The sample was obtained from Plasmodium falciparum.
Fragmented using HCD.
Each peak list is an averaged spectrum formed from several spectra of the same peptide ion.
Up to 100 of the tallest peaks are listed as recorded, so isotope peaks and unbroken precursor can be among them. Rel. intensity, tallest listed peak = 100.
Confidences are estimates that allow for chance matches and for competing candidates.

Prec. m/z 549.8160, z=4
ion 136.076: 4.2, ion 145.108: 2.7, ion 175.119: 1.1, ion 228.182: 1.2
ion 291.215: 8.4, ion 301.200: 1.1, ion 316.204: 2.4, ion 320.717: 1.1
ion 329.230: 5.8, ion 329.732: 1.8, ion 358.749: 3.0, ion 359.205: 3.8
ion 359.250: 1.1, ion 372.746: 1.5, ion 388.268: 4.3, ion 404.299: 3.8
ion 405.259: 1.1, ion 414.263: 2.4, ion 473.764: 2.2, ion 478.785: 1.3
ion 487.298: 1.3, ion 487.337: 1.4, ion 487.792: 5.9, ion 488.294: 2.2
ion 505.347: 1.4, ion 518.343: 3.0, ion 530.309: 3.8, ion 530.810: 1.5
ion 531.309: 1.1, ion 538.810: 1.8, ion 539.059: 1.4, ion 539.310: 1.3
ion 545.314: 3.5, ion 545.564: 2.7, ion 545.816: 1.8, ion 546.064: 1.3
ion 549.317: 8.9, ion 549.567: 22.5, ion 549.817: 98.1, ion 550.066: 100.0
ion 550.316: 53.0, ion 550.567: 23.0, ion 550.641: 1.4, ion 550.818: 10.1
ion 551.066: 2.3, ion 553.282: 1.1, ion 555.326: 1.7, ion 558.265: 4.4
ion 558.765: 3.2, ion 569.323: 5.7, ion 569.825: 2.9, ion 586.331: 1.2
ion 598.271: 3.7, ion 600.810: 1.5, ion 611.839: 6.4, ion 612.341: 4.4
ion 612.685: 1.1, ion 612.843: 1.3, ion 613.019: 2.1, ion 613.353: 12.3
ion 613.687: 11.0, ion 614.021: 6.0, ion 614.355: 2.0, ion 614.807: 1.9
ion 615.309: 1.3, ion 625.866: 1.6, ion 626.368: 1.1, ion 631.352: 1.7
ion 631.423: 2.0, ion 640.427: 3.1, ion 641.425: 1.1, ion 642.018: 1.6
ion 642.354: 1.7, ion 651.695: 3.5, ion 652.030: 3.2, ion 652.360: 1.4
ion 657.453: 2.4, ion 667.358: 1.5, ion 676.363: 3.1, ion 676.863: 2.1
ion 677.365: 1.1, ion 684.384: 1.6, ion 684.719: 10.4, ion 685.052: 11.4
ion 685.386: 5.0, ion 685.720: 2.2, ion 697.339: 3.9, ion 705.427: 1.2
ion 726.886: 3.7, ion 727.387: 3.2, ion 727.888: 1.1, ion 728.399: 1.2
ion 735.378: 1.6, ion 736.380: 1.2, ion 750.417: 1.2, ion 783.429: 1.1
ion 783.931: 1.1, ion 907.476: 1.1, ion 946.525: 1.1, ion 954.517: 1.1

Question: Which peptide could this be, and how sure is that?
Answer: [iTRAQ4plex]-VDK[iTRAQ4plex]ITEYLC[Carbamidomethyl]EPLRK[iTRAQ4plex]
Conf.: 0.99

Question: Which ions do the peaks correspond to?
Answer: y1 = 291.215, y4 = 657.453, y4^2 = 329.230, y6 = 946.525, y6^2 = 473.764, y7^2 = 530.309, y8^2 = 611.839, y9^2 = 676.363, y10^2 = 726.886, y11^2 = 783.429, y12^3 = 613.353, y13^3 = 651.695, b2 = 359.205, b3^2 = 316.204, b4^2 = 372.746, b6^2 = 487.792, b7^2 = 569.323, b8^2 = 625.866, y4-17 = 640.427, y4-17^2 = 320.717, y9-18^2 = 667.358, b5-18^2 = 414.263, b6-18^2 = 478.785, precursor-18^4 = 545.314, precursor-17^4 = 545.564, precursor^4 = 549.817, int. K[iTRAQ4plex]IT = 487.337, immonium Y = 136.076, tag ion = 145.108, y4^2 iso1 = 329.732, b6^2 iso1 = 488.294, y7^2 iso1 = 530.810, y7^2 iso2 = 531.309, precursor-17^4 iso1 = 545.816, precursor-17^4 iso2 = 546.064, precursor^4 iso1 = 550.066, precursor^4 iso2 = 550.316, precursor^4 iso3 = 550.567, b7^2 iso1 = 569.825, y8^2 iso1 = 612.341, y8^2 iso2 = 612.843, y12^3 iso1 = 613.687, y12^3 iso2 = 614.021, y12^3 iso3 = 614.355, b8^2 iso1 = 626.368, y4-17 iso1 = 641.425, y13^3 iso1 = 652.030, y13^3 iso2 = 652.360, y9^2 iso1 = 676.863, y9^2 iso2 = 677.365, y10^2 iso1 = 727.387, y10^2 iso2 = 727.888, y10^2 iso3 = 728.399, y11^2 iso1 = 783.931

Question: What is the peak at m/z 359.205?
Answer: It is b2 at m/z 359.205: the first 2 residues (VD), charge 1+.

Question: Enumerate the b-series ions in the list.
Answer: b2, b3, b4, b6, b7 and b8.